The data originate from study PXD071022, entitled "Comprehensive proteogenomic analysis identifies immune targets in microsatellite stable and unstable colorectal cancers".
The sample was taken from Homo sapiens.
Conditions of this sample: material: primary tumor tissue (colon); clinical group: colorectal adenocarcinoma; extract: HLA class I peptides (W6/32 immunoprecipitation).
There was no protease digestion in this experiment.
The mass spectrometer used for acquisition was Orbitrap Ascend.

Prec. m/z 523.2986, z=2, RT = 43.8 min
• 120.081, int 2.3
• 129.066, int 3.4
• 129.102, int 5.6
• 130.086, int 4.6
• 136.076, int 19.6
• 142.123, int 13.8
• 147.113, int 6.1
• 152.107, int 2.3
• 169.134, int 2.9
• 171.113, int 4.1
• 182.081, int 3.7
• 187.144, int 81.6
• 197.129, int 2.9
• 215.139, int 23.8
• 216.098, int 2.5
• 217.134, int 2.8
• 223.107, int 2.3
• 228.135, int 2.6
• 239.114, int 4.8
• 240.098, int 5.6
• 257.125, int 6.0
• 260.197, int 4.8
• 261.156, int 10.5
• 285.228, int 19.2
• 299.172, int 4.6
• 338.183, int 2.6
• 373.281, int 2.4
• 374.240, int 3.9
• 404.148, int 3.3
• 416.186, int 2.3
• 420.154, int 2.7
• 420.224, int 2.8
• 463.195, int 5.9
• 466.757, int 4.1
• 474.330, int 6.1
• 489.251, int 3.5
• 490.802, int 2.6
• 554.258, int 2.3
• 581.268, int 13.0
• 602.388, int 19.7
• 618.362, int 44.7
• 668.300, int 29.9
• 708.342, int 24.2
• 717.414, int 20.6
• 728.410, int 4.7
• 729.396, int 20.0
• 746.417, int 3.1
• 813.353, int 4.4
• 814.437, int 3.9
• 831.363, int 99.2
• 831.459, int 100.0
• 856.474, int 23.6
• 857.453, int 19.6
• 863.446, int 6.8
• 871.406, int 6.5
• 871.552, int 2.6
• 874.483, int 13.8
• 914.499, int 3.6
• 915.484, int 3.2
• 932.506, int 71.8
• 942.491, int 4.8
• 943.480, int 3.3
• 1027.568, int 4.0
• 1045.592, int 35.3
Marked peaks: 831.459 [y8], 187.144 [a2], 932.506 [y9], 1045.592 [precursor], 215.139 [b2], 717.414 [y7], 602.388 [y6], 474.330 [y4], 147.113 [y1], 129.102 [y1-H2O], 260.197 [y2], 130.086 [y1-NH3], 466.757 [y9(2+)], 814.437 [y8-NH3], 914.499 [y9-H2O], 129.066 [internal-GA], 915.484 [y9-NH3], 197.129 [b2-H2O], 216.098 [internal-TN], 373.281 [y3], 554.258 [b6-H2O]
Putative IDs: {"ITNDGATILK": "99%"}
Monoisotopic mass: 1044.5815 Da; Mass error: +1.1 ppm; Bond coverage: 8 of 9; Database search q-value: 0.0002; Precursor neutral mass: 1044.583 Da